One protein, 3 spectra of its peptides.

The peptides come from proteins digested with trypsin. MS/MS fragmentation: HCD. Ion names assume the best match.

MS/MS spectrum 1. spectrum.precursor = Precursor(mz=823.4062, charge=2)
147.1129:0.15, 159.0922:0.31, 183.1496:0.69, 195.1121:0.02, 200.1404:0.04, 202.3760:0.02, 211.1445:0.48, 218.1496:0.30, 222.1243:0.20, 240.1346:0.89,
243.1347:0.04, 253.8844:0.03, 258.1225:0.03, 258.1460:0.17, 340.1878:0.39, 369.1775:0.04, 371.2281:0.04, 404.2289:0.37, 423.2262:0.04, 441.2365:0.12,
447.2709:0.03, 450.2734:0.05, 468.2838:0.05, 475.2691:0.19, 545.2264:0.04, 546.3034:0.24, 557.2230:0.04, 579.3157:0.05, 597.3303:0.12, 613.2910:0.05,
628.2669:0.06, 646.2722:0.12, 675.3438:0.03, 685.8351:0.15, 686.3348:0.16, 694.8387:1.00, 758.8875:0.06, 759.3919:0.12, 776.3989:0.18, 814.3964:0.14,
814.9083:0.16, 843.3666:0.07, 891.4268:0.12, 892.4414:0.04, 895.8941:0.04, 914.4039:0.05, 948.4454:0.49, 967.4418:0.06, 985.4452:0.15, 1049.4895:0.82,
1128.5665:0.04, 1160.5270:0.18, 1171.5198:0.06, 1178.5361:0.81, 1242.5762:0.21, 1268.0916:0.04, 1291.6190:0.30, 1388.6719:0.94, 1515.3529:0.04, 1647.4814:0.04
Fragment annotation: 147.1129 is y(1), 159.0922 is imm(W), 183.1496 is int(PL-28), 200.1404 is y(2)-18, 211.1445 is int(PL), 218.1496 is y(2), 240.1346 is b(2)-18, 243.1347 is int(LE), 258.1225 is int(AW), 258.1460 is b(2), 340.1878 is int(PLE), 404.2289 is y(3), 441.2365 is int(PLET), 450.2734 is b(4)-18, 468.2838 is b(4), 475.2691 is y(4), 546.3034 is y(5), 579.3157 is b(5)-18, 597.3303 is b(5), 613.2910 is b(12)-17^2, 675.3438 is y(6), 685.8351 is y(13)-18^2, 686.3348 is y(13)-17^2, 694.8387 is y(13)^2, 758.8875 is y(14)^2, 776.3989 is y(7), 814.3964 is parent-18^2, 814.9083 is parent-17^2, 891.4268 is y(8), 948.4454 is y(9), 1049.4895 is y(10), 1160.5270 is y(11)-18, 1178.5361 is y(11), 1242.5762 is b(12), 1291.6190 is y(12), 1388.6719 is y(13)
Suggested sequence: EKPLETGDTEAAWAK 0.99

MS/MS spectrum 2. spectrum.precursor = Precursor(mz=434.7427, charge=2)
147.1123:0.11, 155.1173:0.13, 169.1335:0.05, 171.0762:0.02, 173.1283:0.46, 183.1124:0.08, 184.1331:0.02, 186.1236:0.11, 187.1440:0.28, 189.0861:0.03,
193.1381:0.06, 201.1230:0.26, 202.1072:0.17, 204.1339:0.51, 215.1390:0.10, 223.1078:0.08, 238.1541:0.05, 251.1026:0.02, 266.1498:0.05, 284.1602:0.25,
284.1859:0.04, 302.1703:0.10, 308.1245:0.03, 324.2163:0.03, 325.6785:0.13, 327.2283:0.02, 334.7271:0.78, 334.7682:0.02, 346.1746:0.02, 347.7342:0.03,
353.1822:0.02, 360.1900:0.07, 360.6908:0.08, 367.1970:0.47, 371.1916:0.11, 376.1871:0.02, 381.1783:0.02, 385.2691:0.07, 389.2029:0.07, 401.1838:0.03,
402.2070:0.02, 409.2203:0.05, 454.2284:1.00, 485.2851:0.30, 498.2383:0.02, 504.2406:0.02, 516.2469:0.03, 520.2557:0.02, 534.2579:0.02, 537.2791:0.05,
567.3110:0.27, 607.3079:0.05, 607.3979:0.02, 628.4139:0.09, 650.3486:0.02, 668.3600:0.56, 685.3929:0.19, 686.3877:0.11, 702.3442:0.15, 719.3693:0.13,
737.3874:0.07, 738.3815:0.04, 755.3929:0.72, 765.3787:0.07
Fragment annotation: 147.1123 is y(1), 171.0762 is int(ST-18), 173.1283 is a(2), 183.1124 is b(2)-18, 186.1236 is y(2)-18, 187.1440 is int(TI-28), 189.0861 is int(ST), 201.1230 is b(2), 204.1339 is y(2), 215.1390 is int(TI), 223.1078 is int(SY-28), 251.1026 is int(SY), 284.1602 is y(5)^2, 302.1703 is b(3), 308.1245 is int(SYG), 325.6785 is y(6)-18^2, 367.1970 is y(3), 389.2029 is int(STIS), 454.2284 is y(4), 567.3110 is y(5), 650.3486 is y(6)-18, 668.3600 is y(6), 737.3874 is y(7)-18, 755.3929 is y(7)
Suggested sequence: LSTISYGK 0.99

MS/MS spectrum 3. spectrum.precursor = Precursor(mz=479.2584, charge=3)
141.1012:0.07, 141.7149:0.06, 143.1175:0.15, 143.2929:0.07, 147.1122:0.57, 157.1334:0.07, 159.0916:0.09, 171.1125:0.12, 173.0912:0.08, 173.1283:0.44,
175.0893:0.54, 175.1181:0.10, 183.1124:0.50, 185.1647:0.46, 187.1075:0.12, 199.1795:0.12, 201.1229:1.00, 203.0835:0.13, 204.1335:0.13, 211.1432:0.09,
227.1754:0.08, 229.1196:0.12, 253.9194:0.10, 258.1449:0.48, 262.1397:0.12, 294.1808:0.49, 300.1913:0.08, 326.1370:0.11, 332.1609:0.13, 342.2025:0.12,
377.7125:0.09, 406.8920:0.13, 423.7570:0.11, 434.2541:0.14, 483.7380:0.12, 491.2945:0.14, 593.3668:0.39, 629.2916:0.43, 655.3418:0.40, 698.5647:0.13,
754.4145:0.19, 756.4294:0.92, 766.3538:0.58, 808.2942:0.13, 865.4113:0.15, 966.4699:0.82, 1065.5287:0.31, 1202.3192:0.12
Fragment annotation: 143.1175 is int(GL-28), 147.1122 is y(1), 171.1125 is int(GL), 173.1283 is a(2), 183.1124 is b(2)-18, 201.1229 is b(2), 258.1449 is b(3), 262.1397 is y(2), 300.1913 is int(VTV), 483.7380 is y(8)^2, 629.2916 is y(5), 766.3538 is y(6), 865.4113 is y(7), 966.4699 is y(8), 1065.5287 is y(9)
Suggested sequence: ISGLVTVHFGYDK 0.99

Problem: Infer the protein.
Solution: Peptidoglycan-associated lipoprotein (pal, A0A1Z3NBG7, Bdellovibrio bacteriovorus).

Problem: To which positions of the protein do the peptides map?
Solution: ISGLVTVHFGYDK (58-70), LSTISYGK (136-143), EKPLETGDTEAAWAK (144-158).

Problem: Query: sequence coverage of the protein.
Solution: 21%, that is 36 of 168 residues.